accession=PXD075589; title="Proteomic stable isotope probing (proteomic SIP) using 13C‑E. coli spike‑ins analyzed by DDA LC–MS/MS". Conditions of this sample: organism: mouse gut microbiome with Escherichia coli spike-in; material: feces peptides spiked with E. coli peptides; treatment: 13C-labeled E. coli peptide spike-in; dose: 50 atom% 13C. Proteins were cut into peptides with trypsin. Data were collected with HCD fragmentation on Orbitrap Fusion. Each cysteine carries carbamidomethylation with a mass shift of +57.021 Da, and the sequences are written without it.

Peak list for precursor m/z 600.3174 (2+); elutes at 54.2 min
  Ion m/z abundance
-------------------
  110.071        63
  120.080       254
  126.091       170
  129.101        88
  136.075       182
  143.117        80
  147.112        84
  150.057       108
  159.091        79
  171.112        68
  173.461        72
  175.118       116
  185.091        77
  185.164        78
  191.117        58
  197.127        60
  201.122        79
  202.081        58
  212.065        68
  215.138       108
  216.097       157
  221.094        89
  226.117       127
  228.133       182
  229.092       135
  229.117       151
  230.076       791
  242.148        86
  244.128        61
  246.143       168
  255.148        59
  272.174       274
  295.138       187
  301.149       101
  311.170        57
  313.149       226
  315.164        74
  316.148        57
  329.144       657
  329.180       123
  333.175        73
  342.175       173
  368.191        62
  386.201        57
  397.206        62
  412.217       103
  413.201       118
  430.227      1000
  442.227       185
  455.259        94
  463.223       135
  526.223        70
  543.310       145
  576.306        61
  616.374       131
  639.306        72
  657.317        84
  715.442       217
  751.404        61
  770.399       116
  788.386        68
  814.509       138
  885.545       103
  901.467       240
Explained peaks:
PS internal	185.091
IS internal	201.122
a2	202.081
b2-H2O	212.065
SQ internal	216.097
y2-H2O	228.133
y2-NH3	229.117
b2	230.076
QI internal	242.148
y2	246.143
PSQ-H2O internal	295.138
a3	301.149
ISQ-H2O internal	311.170
PSQ internal	313.149
y3-H2O	315.164
y3-NH3	316.148
b3	329.144
ISQ internal	329.180
y3	333.175
y4-H2O	412.217
y4-NH3	413.201
y4	430.227
b4	442.227
y5	543.310
b6-H2O	639.306
b6	657.317
b7	770.399
Peptide call: DNVISQIPSQV
Est. probability: 99%
Elemental formula: C51H86N14O19
Calculated mass: 1198.6194 Da
Mass error: +0.7 ppm
Explained intensity: 56%
Observed mass: 1198.620 Da